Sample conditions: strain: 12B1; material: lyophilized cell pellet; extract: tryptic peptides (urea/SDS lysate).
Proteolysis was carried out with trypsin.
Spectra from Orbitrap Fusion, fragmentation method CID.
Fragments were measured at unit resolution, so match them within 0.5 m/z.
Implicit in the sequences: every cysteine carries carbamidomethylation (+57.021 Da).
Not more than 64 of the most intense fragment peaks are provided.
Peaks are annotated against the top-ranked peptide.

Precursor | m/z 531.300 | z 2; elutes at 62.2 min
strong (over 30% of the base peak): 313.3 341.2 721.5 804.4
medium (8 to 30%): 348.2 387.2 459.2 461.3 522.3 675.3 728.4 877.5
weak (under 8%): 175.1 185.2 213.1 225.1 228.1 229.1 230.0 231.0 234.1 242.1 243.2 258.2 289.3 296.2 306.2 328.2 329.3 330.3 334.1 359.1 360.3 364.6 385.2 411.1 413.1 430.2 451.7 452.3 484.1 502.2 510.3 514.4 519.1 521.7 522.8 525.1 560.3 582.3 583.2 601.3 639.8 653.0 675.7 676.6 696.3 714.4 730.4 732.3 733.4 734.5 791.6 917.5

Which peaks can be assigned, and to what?
y3 (289.3) | y7 (721.5) | y9 (877.5) | b2 (185.2) | b3 (242.1) | b4 (341.2) | precursor-H2O²⁺ (522.3)

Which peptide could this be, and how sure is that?
LAGVPSTFAAK
Confidence: high, 90%

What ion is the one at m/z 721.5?
Peak m/z 721.5 -> y7: the last 7 residues (PSTFAAK), charge 1+.

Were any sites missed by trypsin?
None.